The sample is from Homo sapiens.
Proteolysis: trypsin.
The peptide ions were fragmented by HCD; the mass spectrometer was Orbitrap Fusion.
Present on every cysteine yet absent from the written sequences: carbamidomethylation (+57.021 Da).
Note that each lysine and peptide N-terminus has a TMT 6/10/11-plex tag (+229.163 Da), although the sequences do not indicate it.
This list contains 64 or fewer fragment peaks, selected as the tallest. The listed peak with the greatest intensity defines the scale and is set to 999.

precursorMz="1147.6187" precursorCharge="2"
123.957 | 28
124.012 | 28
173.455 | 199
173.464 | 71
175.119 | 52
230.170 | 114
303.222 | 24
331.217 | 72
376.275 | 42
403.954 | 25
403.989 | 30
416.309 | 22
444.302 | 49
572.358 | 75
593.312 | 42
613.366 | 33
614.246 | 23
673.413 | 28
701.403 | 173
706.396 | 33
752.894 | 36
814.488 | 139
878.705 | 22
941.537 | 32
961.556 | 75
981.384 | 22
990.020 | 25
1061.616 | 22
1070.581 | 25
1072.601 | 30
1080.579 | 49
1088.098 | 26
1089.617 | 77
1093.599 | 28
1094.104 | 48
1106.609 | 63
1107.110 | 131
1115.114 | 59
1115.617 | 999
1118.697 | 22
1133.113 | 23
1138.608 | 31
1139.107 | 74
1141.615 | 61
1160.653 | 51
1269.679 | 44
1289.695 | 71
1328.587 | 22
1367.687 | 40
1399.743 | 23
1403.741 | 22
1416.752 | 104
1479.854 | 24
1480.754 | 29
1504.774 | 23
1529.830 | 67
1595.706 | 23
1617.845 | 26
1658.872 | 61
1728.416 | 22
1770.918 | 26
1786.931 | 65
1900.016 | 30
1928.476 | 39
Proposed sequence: TLQEIFQAENTIM[Oxidation]LLER (confidence 99%)
Monoisotopic mass: 2293.2191 Da
Intensity explained: 68%
Bonds covered: 12 of 16
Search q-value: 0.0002
Organism: Homo sapiens
Neutral mass: 2293.223 Da
Marked peaks: y1 175.12 | cleaved tag 230.17 | a1 303.22 | b1 331.22 | a2 416.31 | b2 444.30 | b3 572.36 | y5-CH4SO 613.37 | a4 673.41 | b4 701.40 | b5 814.49 | y8-CH4SO 941.54 | b6 961.56 | a7 1061.62 | y9-CH4SO 1070.58 | b7-NH3 1072.60 | b7 1089.62 | precursor-CH4SO^2 1115.62 | precursor-H2O^2 1138.61 | precursor-NH3^2 1139.11 | y10-CH4SO 1141.62 | b8 1160.65 | y11-CH4SO 1269.68 | b9 1289.70 | b10 1403.74 | y12-CH4SO 1416.75 | y12 1480.75 | b11 1504.77 | y13-CH4SO 1529.83 | y14-CH4SO 1658.87 | y15-CH4SO 1786.93 | y16-CH4SO 1900.02